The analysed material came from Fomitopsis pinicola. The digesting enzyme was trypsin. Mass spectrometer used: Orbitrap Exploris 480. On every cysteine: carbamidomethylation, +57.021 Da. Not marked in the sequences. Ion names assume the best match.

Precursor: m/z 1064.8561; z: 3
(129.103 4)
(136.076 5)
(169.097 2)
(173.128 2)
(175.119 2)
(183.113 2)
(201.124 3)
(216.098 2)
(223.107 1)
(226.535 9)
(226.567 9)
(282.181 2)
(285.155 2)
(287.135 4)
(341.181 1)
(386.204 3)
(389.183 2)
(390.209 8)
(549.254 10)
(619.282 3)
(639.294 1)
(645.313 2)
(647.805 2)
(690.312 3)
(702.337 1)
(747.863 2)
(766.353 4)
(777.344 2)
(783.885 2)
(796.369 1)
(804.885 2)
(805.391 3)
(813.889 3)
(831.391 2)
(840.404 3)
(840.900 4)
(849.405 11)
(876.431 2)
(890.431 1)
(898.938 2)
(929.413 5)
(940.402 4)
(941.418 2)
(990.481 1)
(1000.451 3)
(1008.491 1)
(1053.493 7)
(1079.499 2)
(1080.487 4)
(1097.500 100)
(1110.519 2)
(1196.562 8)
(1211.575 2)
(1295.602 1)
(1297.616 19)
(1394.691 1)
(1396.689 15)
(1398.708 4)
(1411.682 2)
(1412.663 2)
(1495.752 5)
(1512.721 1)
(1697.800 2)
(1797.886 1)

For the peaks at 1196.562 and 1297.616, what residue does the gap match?
The gap amounts to 101.054; the matching residue is threonine (T) at residue mass 101.048.

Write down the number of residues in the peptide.
Length: 29 residues.

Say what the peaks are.
m/z 175.119: y1 +R
m/z 390.209: y3 +SQ
m/z 619.282: y5 +ND
m/z 766.353: y6 +F
m/z 929.413: y7 +Y
m/z 1000.451: y8 +A
m/z 1097.500: y9 +P
m/z 549.254: y9 2+
m/z 1196.562: y10 +V
m/z 1297.616: y11 +T
m/z 1396.689: y12 +V
m/z 1495.752: y13 +V
m/z 389.183: b3 +MKE
m/z 690.312: b6 +TAE
m/z 777.344: b7 +S
m/z 940.402: b8 +Y
m/z 1053.493: b9 +L
m/z 1110.519: b10 +G
m/z 1211.575: b11 +T
m/z 1411.682: b13 +TV
m/z 1512.721: b14 +T
m/z 813.889: b15 2+ +N
m/z 1697.800: b16 +A
m/z 849.405: b16 2+
m/z 898.938: b17 2+ +V
m/z 1079.499: y9-H2O
m/z 1080.487: y9-NH3
m/z 647.805: b12-H2O 2+
m/z 747.863: b14-H2O 2+
m/z 804.885: b15-H2O 2+
m/z 840.404: b16-H2O 2+
m/z 840.900: b16-NH3 2+
m/z 890.431: b17-NH3 2+
m/z 990.481: b19-NH3 2+
m/z 169.097: int PA
m/z 173.128: int TV-CO
m/z 183.113: int TV-H2O
m/z 201.124: int TV
m/z 216.098: int TN
m/z 285.155: int NAV
m/z 287.135: int TNA
m/z 386.204: int VTNA
m/z 136.076: immonium Y
m/z 805.391: b15-H2O 2+ isotope

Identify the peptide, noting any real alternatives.
MKETAESYLGTTVTNAVVTVPAYFNDSQR
Confidence: 99%

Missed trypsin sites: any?
Missed after K2; count 1.

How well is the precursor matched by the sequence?
The expected m/z is 1064.8554, making the error +0.6 ppm.